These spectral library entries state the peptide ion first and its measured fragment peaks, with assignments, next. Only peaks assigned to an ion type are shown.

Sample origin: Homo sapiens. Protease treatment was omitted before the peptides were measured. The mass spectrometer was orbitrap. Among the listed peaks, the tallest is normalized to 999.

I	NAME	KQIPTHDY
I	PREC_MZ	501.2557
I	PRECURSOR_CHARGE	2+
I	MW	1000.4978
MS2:
70.065 125 P immonium
84.045 113 Q-NH3 immonium
84.081 999 K-NH3 immonium
86.097 173 L/I immonium
101.071 133 Q immonium
101.108 99 a1
110.071 440 H immonium
136.075 457 Y immonium
182.081 558 y1
239.149 234 b2-H2O
240.133 246 b2-NH3
253.093 92 internal-HD
257.160 93 b2
297.108 102 y2
352.234 95 b3-H2O
353.214 81 b3-NH3
370.247 187 b3
434.166 336 y3
451.194 226 internal-PTHD
632.268 810 y5
745.346 230 y6
820.428 128 b7
856.384 126 y7-NH3
END
Posterior probability: 0.99

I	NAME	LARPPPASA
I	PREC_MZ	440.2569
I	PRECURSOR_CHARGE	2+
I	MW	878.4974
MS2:
70.066 469 P immonium
86.097 522 L/I immonium
90.056 296 y1
112.087 56 R-NH3 immonium
157.133 95 a2
159.076 153 y2-H2O
177.087 999 y2
185.128 47 b2
219.645 105 b4^2
316.699 204 b6^2
341.229 452 b3
352.212 52 b7^2
438.280 71 b4
507.340 906 a5
535.336 548 b5
539.280 51 y6
703.417 385 b7
END
Posterior probability: 0.99

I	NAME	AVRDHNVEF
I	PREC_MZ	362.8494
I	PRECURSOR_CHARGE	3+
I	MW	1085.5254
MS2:
84.045 75 E-H2O immonium
87.056 114 N immonium
102.055 74 E immonium
110.072 46 H immonium
120.081 694 F immonium
143.118 20 a2
166.086 257 y1
277.119 22 y2-H2O
290.153 85 b5^2
338.169 30 b6-H2O^2
338.662 37 b6-NH3^2
442.243 27 b4
461.234 21 b8^2
551.306 93 a5
579.298 209 b5
665.349 110 a6
693.342 999 b6
764.414 226 a7
792.411 152 b7
903.444 24 b8-H2O
END
Posterior probability: 0.99

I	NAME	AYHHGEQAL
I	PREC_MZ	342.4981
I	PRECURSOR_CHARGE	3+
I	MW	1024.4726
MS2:
84.045 172 E-H2O immonium
86.097 999 L/I immonium
101.071 164 Q immonium
110.071 80 H immonium
132.102 173 y1
136.076 171 Y immonium
207.112 123 a2
275.125 73 internal-HH
372.168 59 b3
452.188 35 internal-HGEQ
461.189 28 internal-HHGE
509.225 31 b4
695.291 322 b6
795.350 82 a7
806.322 85 b7-NH3
823.349 320 b7
END
Posterior probability: 0.99

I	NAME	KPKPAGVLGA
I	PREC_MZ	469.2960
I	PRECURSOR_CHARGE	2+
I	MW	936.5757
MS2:
70.065 158 P immonium
72.081 226 V immonium
84.081 362 K-NH3 immonium
86.097 732 L/I immonium
90.055 149 y1
129.102 239 internal-GV-CO
147.076 478 y2
157.097 44 internal-GV
171.113 133 internal-LG
226.155 132 b2
260.160 172 y3
297.192 51 internal-KPA
325.186 79 internal-PAGV
438.271 44 internal-PAGVL
522.339 57 b5
550.337 109 internal-PKPAGV
579.363 64 b6
584.338 69 y7
650.435 380 a7
660.425 46 b7-H2O
661.404 65 b7-NH3
678.429 999 b7
791.513 478 b8
809.489 115 y9
END
Posterior probability: 0.99